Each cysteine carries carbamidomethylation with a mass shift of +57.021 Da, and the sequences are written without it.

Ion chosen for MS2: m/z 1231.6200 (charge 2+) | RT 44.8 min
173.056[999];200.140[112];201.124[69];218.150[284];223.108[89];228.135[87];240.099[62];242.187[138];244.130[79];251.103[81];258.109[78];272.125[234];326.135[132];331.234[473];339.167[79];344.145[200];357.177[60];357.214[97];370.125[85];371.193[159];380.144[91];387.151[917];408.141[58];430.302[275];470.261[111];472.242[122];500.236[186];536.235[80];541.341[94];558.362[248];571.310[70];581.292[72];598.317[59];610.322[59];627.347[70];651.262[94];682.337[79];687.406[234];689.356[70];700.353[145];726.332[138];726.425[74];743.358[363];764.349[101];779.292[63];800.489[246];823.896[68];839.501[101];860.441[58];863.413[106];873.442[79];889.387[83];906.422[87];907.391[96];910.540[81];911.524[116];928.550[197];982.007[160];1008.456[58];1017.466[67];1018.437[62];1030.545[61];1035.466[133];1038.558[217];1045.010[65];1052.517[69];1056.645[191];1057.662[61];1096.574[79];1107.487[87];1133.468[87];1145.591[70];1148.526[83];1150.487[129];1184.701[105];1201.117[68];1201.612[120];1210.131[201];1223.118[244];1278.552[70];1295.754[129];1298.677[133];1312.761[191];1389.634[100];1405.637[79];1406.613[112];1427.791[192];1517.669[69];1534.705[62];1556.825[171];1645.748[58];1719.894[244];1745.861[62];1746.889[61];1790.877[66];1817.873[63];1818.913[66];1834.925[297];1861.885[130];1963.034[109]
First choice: (+43.01)-EVDLKDYEDQQKQLEQVIAK [confident, 99%]
Theoretical neutral mass: 2461.2336 Da | Explained intensity: 70% | Backbone bonds with an ion: 18 of 19 | Neutral mass: 2461.225 Da
Fragment ions: 173.06 is b_1 | 200.14 is y_2-H2O | 201.12 is y_2-NH3 | 218.15 is y_2 | 228.14 is internal-QV | 240.10 is internal-EQ-H2O | 242.19 is internal-LK | 244.13 is a_2 | 258.11 is internal-EQ | 272.13 is b_2 | 331.23 is y_3 | 339.17 is internal-EQV-H2O | 357.18 is internal-EQV | 357.21 is internal-DLK | 371.19 is internal-QLE | 387.15 is b_3 | 408.14 is internal-DYE | 430.30 is y_4 | 470.26 is internal-LEQV | 472.24 is a_4 | 500.24 is b_4 | 536.24 is internal-KDYE | 541.34 is y_5-NH3 | 558.36 is y_5 | 610.32 is b_5-H2O | 687.41 is y_6 | 726.33 is b_6-NH3 | 743.36 is b_6 | 800.49 is y_7 | 889.39 is b_7-NH3 | 906.42 is b_7 | 910.54 is y_8-H2O | 911.52 is y_8-NH3 | 928.55 is y_8 | 982.01 is y_16(2+) | 1008.46 is b_16-NH3(2+) | 1018.44 is b_8-NH3 | 1035.47 is b_8 | 1038.56 is y_17(2+) | 1056.65 is y_9 | 1133.47 is b_9-NH3 | 1150.49 is b_9 | 1184.70 is y_10 | 1223.12 is prec-NH3(2+) | 1278.55 is b_10 | 1312.76 is y_11 | 1406.61 is b_11 | 1427.79 is y_12 | 1517.67 is b_12-NH3 | 1534.71 is b_12 | 1556.83 is y_13 | 1645.75 is b_13-NH3 | 1719.89 is y_14 | 1834.93 is y_15

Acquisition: Species sampled: Homo sapiens. Proteins were cut into peptides with trypsin. The experiment used HCD for fragmentation.